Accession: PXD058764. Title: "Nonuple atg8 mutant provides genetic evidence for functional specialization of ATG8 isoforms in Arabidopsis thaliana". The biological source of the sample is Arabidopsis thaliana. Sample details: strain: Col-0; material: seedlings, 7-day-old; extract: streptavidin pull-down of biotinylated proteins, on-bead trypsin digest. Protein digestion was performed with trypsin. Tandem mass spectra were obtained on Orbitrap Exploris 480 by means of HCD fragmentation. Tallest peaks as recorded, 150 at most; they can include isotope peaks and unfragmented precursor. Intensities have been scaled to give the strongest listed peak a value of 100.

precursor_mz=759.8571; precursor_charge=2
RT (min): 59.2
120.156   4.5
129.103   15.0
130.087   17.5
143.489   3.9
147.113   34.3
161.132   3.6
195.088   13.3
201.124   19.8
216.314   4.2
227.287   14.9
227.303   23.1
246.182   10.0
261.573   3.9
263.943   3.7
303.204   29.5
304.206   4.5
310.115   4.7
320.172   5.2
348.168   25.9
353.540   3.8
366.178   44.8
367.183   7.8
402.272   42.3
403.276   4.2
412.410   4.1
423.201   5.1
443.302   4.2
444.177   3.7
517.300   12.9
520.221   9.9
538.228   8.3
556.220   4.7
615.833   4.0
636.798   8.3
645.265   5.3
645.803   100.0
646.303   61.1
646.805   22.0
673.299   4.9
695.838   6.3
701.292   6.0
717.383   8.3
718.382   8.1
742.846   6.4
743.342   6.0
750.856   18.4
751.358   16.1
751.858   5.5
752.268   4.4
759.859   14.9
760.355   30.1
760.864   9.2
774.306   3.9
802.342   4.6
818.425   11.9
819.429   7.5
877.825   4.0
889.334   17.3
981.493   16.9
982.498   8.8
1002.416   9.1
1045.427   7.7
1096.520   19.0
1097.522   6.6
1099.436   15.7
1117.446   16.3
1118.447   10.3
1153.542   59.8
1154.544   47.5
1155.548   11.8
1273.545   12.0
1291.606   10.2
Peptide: EVHGDYTAEDVGVK - confident, 99%
Molecular formula: C65H99N17O25
Calculated mass: 1517.6998 Da
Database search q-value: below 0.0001
Fragment assignments: y1-H2O+ (129.103), y1-NH3+ (130.087), y1+ (147.113), HG internal (195.088), a2+ (201.124), y2+ (246.182), y3+ (303.204), y3+ isotope (304.206), HGD internal (310.115), b3-H2O+ (348.168), b3+ (366.178), b3+ isotope (367.183), y4+ (402.272), y4+ isotope (403.276), b4+ (423.201), y5+ (517.300), b5-H2O+ (520.221), b5+ (538.228), y12-H2O++ (636.798), y12++ (645.803), y12++ isotope (646.303), y12++ 2nd isotope (646.805), a6+ (673.299), b6+ (701.292), y7+ (717.383), parent-H2O++ (750.856), parent-H2O++ isotope (751.358), parent-H2O++ 2nd isotope (751.858), parent++ (759.859), b7+ (802.342), y8+ (818.425), y8+ isotope (819.429), y9+ (981.493), y9+ isotope (982.498), b9+ (1002.416), y10+ (1096.520), y10+ isotope (1097.522), b10-H2O+ (1099.436), b10+ (1117.446), b10+ isotope (1118.447), y11+ (1153.542), y11+ isotope (1154.544), y11+ 2nd isotope (1155.548), b12+ (1273.545)